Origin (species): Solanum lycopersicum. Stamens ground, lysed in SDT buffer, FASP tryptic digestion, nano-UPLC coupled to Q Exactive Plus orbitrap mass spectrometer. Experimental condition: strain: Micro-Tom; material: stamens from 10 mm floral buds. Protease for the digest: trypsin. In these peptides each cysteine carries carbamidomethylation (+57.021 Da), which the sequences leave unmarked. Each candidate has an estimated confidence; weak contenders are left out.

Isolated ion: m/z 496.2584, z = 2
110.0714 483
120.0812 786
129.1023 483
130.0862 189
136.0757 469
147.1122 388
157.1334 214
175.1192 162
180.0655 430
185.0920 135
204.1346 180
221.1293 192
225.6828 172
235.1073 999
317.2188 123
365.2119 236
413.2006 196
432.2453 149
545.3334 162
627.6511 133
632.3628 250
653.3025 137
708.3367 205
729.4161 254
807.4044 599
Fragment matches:
y1: 147.1122
y2: 204.1346
y3: 317.2188
y4: 432.2453
y5: 545.3334
y6: 632.3628
y7: 729.4161
y7^2: 365.2119
y1-H2O: 129.1023
y1-NH3: 130.0862
a2: 235.1073
int(PS): 185.0920
int(PSLD): 413.2006
F immonium: 120.0812
Possible identities:
  DFPSLDIGK	99%
Molecular formula: C45H70N10O15
Error: +0.0 ppm
Backbone bonds with an ion: 7 of 8
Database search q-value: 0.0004
Measured neutral mass: 990.502 Da